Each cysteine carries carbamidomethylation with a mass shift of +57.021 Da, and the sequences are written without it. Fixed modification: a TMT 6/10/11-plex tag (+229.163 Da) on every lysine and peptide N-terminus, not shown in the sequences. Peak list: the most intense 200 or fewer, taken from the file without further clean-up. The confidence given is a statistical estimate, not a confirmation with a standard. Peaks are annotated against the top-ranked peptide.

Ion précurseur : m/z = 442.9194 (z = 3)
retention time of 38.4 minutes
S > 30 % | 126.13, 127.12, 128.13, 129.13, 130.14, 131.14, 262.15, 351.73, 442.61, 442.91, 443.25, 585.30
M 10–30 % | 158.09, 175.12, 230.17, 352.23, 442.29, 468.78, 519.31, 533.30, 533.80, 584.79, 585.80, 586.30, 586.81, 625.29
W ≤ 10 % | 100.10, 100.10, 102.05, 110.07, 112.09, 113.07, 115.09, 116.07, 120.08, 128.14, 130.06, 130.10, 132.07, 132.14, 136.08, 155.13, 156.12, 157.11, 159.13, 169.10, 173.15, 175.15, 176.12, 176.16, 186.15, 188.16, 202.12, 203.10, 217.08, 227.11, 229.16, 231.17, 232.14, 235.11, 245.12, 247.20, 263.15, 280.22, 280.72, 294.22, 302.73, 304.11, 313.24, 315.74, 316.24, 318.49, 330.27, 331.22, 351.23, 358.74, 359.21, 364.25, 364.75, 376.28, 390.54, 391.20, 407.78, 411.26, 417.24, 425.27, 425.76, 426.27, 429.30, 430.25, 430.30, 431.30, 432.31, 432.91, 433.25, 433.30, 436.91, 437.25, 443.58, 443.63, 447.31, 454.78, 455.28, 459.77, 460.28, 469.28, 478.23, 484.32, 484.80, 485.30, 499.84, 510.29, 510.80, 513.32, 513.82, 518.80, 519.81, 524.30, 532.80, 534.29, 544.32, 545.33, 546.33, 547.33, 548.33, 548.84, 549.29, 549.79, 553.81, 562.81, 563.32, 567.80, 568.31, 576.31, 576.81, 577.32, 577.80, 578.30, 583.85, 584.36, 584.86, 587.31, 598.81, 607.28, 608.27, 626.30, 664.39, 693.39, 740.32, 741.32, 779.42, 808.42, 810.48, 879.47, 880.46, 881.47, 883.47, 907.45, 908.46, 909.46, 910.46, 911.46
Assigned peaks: 175.12 -> y_1 +R, 262.15 -> y_2 +S, 391.20 -> y_3 +E, 478.23 -> y_4 +S, 625.29 -> y_5 +F, 740.32 -> y_6 +D, 294.22 -> b_1^2+ +K, 351.73 -> b_2^2+ +D, 425.27 -> b_3^2+ +F, 468.78 -> b_4^2+ +S, 533.30 -> b_5^2+ +E, 157.11 -> y_1-H2O, 158.09 -> y_1-NH3, 245.12 -> y_2-NH3, 607.28 -> y_5-H2O, 608.27 -> y_5-NH3, 459.77 -> b_4-H2O^2+, 524.30 -> b_5-H2O^2+, 436.91 -> p-H2O^3+, 437.25 -> p-NH3^3+, 217.08 -> internal SE, 235.11 -> internal FS, 304.11 -> internal SES, 102.05 -> E immonium, 112.09 -> R-NH3 immonium, 120.08 -> F immonium, 230.17 -> cleaved tag, 126.13 -> reporter ion, 127.12 -> reporter ion, 128.13 -> reporter ion, 129.13 -> reporter ion, 130.14 -> reporter ion, 131.14 -> reporter ion, 132.14 -> reporter ion M+1, 176.12 -> y_1 M+1, 231.17 -> cleaved tag M+1, 352.23 -> b_2^2+ M+1, 460.28 -> b_4-H2O^2+ M+1, 469.28 -> b_4^2+ M+1, 533.80 -> b_5^2+ M+1, 626.30 -> y_5 M+1, 741.32 -> y_6 M+1
What it could be: {"KDFSESR": "very high, 99%"}
PTMs: only the fixed ones
Chemical formula: C52[13C]8H97N13[15N]2O18
Error: +1.4 ppm
Bonds covered: 6 of 6
Source protein: Heterogeneous nuclear ribonucleoprotein L (Hnrnpl, Q8R081)
Species: Mus musculus
Precursor neutral mass: 1325.736 Da
Termini: one end was not made by the enzyme
Order not fixed by the main ion series: none

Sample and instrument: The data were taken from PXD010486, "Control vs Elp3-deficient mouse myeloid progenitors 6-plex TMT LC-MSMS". Sample: Mus musculus. Sample details: material: bone marrow myeloid progenitor cells (Lineage- Sca1- Kit+); genotypes mixed: control (Elp3 floxed) and Elp3-deficient (Elp3 floxed vav-iCre), 3 each. Proteins were cut into peptides with trypsin. For these measurements the instrument was Q Exactive.